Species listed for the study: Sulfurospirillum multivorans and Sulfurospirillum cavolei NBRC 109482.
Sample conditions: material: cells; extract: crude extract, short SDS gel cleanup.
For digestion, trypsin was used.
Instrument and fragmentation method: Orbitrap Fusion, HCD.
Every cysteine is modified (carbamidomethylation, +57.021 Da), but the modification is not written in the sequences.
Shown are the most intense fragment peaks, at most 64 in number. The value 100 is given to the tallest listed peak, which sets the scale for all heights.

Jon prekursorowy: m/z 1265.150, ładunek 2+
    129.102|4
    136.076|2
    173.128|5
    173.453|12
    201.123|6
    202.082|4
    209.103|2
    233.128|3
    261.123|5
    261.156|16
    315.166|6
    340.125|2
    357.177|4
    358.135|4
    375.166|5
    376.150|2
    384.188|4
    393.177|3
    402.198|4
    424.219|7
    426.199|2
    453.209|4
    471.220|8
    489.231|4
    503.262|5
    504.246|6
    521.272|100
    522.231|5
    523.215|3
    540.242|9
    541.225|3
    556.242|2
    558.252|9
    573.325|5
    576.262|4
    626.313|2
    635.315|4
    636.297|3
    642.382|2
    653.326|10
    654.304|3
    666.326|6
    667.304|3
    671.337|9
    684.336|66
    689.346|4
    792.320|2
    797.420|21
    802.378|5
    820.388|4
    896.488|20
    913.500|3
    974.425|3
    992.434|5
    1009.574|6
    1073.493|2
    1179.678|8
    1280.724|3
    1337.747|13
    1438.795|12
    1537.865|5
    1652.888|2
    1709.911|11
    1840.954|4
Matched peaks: y2 at 261.16; y3 at 424.22; y4 at 521.27; y5 at 684.34; y6 at 797.42; y7 at 896.49; y8 at 1009.57; y10 at 1179.68; y11 at 1280.72; y12 at 1337.75; y13 at 1438.80; y14 at 1537.87; y15 at 1652.89; y16 at 1709.91; y17 at 1840.95; b2 at 201.12; b3 at 315.17; b4 at 402.20; b5 at 489.23; b6 at 576.26; b7 at 689.35; b8 at 820.39; b10 at 992.43; y1-18 at 129.10; y4-18 at 503.26; y4-17 at 504.25; y5-17 at 667.30; b4-18 at 384.19; b5-18 at 471.22; b6-18 at 558.25; b7-18 at 671.34; b8-18 at 802.38; b10-18 at 974.43; b11-18 at 1073.49; a2 at 173.13; internal NS at 202.08; internal YP-28 at 233.13; internal YP at 261.12; internal PYN at 375.17; Y immonium at 136.08
Peptide call: SINSSSLMGDVTGTGLIVIYPYNK
Conf.: firm
Elemental formula: C112H181N27O37S
Monoisotopic mass: 2528.2832 Da
Share of listed intensity explained: 81%
Backbone bonds with an ion: 20 of 23
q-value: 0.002
Protein match: Porin (SMUL_3013, A0AA86DZD5)
Species: Sulfurospirillum multivorans
Neutral mass: 2528.285 Da
Peptide ends: one end was not made by the enzyme
Order not fixed by the main ion series: S1-I2, G15-L16, N23-K24